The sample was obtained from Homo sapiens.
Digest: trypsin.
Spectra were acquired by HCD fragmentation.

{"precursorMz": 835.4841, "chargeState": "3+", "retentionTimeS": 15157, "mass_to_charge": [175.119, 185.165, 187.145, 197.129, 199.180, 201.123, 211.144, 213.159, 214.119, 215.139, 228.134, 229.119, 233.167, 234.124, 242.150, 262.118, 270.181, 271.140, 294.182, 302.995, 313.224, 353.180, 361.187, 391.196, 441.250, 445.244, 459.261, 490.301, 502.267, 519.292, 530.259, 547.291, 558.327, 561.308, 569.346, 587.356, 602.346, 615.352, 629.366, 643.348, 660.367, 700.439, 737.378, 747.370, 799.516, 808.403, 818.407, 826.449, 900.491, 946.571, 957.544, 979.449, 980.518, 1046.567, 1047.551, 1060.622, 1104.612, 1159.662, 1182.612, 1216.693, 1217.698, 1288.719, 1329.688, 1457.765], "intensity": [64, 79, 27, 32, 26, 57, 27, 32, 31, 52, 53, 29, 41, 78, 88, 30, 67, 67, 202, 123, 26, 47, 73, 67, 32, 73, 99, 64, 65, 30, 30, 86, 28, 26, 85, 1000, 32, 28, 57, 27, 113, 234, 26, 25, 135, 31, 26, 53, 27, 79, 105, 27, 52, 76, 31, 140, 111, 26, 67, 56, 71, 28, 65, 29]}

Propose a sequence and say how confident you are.
1. LGVNYLPSIFIAGVNFVLPPVFK (prob. 99%)

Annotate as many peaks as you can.
- 185.165: internal VL-CO
- 197.129: y3 2+
- 201.123: internal SI
- 211.144: internal LP
- 213.159: internal VL
- 214.119: internal VN
- 228.134: internal AGV
- 234.124: internal NF-CO
- 242.150: internal IAG
- 262.118: internal NF
- 270.181: b3
- 271.140: internal GVN
- 294.182: y2
- 361.187: internal VNF
- 391.196: internal NYL
- 441.250: internal PPVF
- 445.244: internal PSIF
- 490.301: y4
- 519.292: a5
- 530.259: b5-NH3
- 547.291: b5
- 558.327: internal PSIFI
- 587.356: y5
- 629.366: internal PSIFIA
- 643.348: b6-NH3
- 660.367: b6
- 700.439: y6
- 799.516: y7
- 826.449: b8-H2O
- 946.571: y8
- 957.544: b9
- 1060.622: y9
- 1104.612: b10
- 1216.693: y11
- 1217.698: b11
- 1288.719: b12

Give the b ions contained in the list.
b3, b5, b6, b9, b10, b11 and b12.

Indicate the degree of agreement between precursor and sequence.
Since the calculated m/z is 835.4820, the error works out to +2.5 ppm.

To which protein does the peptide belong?
Voltage-gated chloride channel TMC4 (TMC4, Q7Z404), residues 390 to 412.

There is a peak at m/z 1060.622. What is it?
m/z 1060.622 represents y9, namely the last 9 residues (NFVLPPVFK), charge 1+.